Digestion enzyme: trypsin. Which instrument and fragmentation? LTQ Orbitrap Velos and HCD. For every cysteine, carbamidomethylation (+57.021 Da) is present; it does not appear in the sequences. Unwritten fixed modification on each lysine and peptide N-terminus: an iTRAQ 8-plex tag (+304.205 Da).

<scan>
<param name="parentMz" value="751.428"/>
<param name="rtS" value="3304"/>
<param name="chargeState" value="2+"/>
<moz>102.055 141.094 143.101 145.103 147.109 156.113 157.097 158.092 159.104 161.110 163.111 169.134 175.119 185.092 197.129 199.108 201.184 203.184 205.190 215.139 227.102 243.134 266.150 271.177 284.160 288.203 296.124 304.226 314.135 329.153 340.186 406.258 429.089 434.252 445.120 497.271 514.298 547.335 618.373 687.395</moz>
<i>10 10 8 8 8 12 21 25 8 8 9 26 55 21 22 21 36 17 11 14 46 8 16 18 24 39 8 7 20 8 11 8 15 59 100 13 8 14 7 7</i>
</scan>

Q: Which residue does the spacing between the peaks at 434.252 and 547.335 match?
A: The residue matching the gap of 113.083 is leucine or isoleucine (L/I), residue mass 113.084.

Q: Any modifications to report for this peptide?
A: No, none to report.

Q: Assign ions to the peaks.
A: 102.06 is imm(E), 158.09 is y1-NH3, 175.12 is y1, 266.15 is internal-SPV-H2O, 271.18 is y2-NH3, 284.16 is internal-SPV, 288.20 is y2, 296.12 is internal-SPE-H2O, 314.14 is internal-SPE, 340.19 is internal-PEL, 406.26 is a1, 434.25 is b1, 497.27 is y4-NH3, 514.30 is y4, 547.34 is b2, 618.37 is b3, 687.40 is b4-H2O

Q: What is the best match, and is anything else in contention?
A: ELASPVSPELR (0.99)

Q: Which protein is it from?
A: E3 ubiquitin-protein ligase UBR4 (Ubr4, Q2TL32, Rattus norvegicus), residues 175 to 185 (not unique: other genes encoding it, 1).

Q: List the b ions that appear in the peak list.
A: b1, b2 and b3.

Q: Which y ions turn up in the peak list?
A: y1, y2 and y4.